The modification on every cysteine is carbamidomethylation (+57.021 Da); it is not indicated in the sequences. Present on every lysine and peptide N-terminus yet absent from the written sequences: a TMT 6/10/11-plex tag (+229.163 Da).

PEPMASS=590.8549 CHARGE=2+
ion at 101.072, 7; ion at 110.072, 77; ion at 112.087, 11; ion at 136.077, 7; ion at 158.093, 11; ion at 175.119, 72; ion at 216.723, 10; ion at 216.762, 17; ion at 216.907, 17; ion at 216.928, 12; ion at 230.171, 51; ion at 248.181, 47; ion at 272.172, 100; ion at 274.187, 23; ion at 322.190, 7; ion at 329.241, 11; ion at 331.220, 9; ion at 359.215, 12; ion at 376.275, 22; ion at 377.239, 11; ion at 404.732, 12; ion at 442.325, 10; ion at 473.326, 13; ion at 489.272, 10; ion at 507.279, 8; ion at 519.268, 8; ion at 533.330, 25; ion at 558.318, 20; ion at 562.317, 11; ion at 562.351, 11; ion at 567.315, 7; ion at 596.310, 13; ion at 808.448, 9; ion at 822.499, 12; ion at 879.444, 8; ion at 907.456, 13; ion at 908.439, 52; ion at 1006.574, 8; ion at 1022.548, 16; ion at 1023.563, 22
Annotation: H immonium (110.072), y1 (175.119), tag ion (230.171), y2 (274.187), b5^2 (404.732), y7 (822.499), b1 (359.215), y1-17 (158.093), R-17 immonium (112.087), a1 (331.220), b5 (808.448), b7 (1006.574), internal-HAL (322.190), Q immonium (101.072), b3 (567.315)
Rank 1: EHALQVVR [98%]
Precursor mass error: +2.2 ppm | Bond coverage: 5 of 7 | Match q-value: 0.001 | Protein: Dolichyl pyrophosphate Man9GlcNAc2 alpha-1,3-glucosyltransferase (Alg6, Q3T1L5) | Protein positions: 254-261 | Neutral mass: 1179.695 Da

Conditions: Species: Rattus norvegicus. Conditions of this sample: material: adenohypophysis; multiplexed conditions: negative control and GnRH (gonadorelin) treated. The protein sample was treated with trypsin for digestion. The spectra come from Q Exactive HF, and fragmentation was by HCD.